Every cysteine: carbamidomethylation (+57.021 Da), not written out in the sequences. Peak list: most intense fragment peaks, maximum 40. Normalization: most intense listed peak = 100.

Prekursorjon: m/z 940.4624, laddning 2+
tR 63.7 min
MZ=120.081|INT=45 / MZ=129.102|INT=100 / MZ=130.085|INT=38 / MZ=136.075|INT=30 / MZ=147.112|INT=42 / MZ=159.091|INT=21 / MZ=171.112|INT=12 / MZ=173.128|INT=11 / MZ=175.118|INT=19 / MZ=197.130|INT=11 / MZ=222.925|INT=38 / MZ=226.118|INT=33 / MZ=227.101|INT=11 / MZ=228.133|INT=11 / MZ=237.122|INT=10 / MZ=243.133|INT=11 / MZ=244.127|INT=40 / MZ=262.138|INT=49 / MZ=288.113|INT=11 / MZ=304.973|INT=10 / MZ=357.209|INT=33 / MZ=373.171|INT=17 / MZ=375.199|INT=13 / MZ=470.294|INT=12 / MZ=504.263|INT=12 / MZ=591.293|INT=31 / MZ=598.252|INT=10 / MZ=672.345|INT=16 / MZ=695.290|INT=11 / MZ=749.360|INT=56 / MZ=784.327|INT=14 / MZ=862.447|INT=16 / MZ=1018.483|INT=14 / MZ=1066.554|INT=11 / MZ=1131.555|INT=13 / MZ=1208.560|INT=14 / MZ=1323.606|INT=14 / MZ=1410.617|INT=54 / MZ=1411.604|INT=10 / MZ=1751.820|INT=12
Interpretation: KDLLSDCSVISASLEDK
Assignment confidence: 99%
Formula: C78H134N20O31S
Mass error: -7.6 ppm
Bonds covered: 12 of 16
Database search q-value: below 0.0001
Protein match: Kinesin-like protein KIF20A (Kif20a, P97329)
Observed mass: 1878.910 Da
Fragment assignments: [(147.112, "y1+"), (262.138, "y2+"), (504.263, "y4+"), (591.293, "y5+"), (749.360, "y7+"), (862.447, "y8+"), (1208.560, "y11+"), (1323.606, "y12+"), (1410.617, "y13+"), (1751.820, "y16+"), (244.127, "b2+"), (357.209, "b3+"), (470.294, "b4+"), (672.345, "b6+"), (1018.483, "b9+"), (1131.555, "b10+"), (129.102, "y1-H2O+"), (130.085, "y1-NH3+"), (373.171, "y3-H2O+"), (226.118, "b2-H2O+"), (227.101, "b2-NH3+"), (243.133, "int LE")]

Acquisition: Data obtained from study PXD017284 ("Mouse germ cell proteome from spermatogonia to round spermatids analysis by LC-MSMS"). Organism of origin: Mus musculus. Recorded for this sample: material: male germ cells; fraction: fraction 1. The proteins had been digested by trypsin. Setup: Q Exactive HF, HCD.